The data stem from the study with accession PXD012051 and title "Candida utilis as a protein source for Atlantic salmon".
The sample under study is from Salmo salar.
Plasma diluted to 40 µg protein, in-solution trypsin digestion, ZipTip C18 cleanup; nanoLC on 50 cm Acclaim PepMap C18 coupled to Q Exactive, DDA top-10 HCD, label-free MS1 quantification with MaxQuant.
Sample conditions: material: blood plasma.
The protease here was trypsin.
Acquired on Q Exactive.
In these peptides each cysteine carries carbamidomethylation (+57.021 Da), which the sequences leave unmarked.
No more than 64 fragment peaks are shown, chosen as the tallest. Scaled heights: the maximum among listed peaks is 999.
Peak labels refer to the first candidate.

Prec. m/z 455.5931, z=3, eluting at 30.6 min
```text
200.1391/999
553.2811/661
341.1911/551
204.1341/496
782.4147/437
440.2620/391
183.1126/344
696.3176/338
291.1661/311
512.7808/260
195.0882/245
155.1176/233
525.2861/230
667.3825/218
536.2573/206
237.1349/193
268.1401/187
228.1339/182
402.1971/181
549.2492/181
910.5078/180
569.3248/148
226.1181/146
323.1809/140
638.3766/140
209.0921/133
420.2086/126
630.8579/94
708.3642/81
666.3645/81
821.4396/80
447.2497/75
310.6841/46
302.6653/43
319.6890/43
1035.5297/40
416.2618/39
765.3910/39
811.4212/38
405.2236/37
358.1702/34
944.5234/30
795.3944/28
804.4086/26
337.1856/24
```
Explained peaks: 200.1391 [a2+] | 341.1911 [y3+] | 204.1341 [y2+] | 782.4147 [y7+] | 440.2620 [y4+] | 512.7808 [y9++] | 195.0882 [int HG] | 667.3825 [y6+] | 237.1349 [int VH] | 228.1339 [b2+] | 910.5078 [y8+] | 569.3248 [y10++] | 323.1809 [y3-H2O+] | 447.2497 [y8-NH3++] | 765.3910 [y7-NH3+] | 358.1702 [int NKD] | 795.3944 [b7-NH3+]
Ranked matches:
  NLLNKDNIVHGK	very high
Chemical formula: C59H101N19O18 | Calculated monoisotopic mass: 1363.7572 Da | Error: +0.2 ppm | Order not fixed by the main ion series: N1-L2, N7-I8, G11-K12
Probable second peptide in the scan: QRPNGIFEESGK [z=3] - 291.1661 [y3+] | 420.2086 [y4+] | 549.2492 [y5+] | 553.2811 [b5+] | 666.3645 [b6+] | 696.3176 [y6+]